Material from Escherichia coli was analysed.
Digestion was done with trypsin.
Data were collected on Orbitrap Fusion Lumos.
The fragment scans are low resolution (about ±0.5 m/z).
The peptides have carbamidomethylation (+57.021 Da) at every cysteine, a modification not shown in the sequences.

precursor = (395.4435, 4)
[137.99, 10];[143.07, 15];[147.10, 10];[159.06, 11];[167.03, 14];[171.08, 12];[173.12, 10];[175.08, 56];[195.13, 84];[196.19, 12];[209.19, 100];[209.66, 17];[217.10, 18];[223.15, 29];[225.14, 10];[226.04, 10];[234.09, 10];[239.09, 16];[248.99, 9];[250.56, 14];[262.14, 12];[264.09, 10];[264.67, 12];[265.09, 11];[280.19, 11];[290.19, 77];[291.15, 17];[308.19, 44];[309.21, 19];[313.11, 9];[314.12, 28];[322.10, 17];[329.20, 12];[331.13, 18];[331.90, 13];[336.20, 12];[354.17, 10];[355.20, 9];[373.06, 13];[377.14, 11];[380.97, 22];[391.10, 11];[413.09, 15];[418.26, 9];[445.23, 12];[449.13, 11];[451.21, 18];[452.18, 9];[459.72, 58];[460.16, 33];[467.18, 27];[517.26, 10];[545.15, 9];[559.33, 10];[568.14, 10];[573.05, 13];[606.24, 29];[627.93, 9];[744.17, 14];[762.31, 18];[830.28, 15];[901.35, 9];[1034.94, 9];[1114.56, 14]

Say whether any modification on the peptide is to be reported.
The answer is no.

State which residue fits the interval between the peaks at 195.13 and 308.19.
Measured gap 113.06 versus residue mass 113.08: a match to leucine or isoleucine (L/I).

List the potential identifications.
HGLHTDASHRYER
ID confidence: secure, 99%
Competing matches: none in contention

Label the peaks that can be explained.
  167.03 a2
  175.08 y1
  195.13 b2
  223.15 b4++
  280.19 a3
  290.19 b3-H2O
  308.19 b3
  331.13 b6++
  391.10 precursor-H2O++++
  445.23 b4
  449.13 y3-H2O
  459.72 y7++
  467.18 y3
  517.26 y8++
  568.14 y9++
  606.24 y4-NH3